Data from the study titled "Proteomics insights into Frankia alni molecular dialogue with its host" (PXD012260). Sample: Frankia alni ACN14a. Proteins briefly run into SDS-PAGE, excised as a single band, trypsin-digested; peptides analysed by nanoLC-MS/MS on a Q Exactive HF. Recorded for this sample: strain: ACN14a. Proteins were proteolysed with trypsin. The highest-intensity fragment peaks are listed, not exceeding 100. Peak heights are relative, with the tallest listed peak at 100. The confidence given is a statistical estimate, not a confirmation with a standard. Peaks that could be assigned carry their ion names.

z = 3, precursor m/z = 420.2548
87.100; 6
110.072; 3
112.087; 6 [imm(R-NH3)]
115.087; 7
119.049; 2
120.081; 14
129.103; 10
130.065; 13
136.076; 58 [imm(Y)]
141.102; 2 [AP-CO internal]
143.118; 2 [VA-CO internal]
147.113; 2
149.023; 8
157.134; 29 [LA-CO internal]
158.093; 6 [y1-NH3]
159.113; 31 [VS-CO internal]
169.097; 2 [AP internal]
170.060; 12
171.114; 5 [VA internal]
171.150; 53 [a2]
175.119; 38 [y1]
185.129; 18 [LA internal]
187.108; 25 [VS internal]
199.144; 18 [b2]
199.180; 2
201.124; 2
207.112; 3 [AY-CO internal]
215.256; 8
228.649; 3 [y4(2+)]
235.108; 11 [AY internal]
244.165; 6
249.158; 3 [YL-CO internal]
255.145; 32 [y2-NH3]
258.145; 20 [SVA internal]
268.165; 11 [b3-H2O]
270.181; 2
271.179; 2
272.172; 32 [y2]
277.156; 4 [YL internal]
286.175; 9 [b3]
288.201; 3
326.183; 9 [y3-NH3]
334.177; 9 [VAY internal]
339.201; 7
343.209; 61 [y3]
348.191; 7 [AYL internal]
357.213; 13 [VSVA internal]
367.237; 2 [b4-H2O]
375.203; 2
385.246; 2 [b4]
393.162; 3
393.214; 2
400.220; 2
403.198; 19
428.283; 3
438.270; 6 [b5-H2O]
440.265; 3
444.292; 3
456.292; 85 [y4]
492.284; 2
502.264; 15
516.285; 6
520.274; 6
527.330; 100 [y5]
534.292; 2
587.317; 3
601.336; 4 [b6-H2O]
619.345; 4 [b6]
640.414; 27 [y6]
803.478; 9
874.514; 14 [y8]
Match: VVSVAYLAIAPR, 99%
Modified residues: none
Chemical formula: C59H99N15O15
Calculated monoisotopic mass: 1257.7445 Da
Error: -1.5 ppm
Residues whose order the peaks leave open: A5-Y6